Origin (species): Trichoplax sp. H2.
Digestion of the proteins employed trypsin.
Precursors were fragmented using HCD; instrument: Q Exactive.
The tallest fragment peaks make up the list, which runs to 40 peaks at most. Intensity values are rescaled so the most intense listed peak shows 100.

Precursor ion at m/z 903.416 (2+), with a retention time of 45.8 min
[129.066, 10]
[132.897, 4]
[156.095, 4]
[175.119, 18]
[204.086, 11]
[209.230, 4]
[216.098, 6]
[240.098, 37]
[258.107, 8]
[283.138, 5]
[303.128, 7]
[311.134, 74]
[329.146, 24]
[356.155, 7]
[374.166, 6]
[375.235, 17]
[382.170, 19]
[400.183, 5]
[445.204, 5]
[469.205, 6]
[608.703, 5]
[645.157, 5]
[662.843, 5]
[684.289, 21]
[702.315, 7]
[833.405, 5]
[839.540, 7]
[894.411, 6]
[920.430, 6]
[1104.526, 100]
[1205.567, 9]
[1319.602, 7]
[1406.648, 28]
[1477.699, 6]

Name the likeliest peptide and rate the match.
EQAASNTPSSNQSETVR, 99%

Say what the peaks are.
1104.526 y10
311.134 b3-H2O
240.098 b2-H2O
1406.648 y13
329.146 b3
684.289 b7-H2O
382.170 b4-H2O
175.119 y1
375.235 y3
1205.567 y11
258.107 b2
1319.602 y12
702.315 b7
303.128 internal SNT
1477.699 y14
374.166 internal ASNT
894.411 precursor-H2O++
920.430 y8
469.205 b5-H2O
216.098 internal NT
400.183 b4
833.405 y7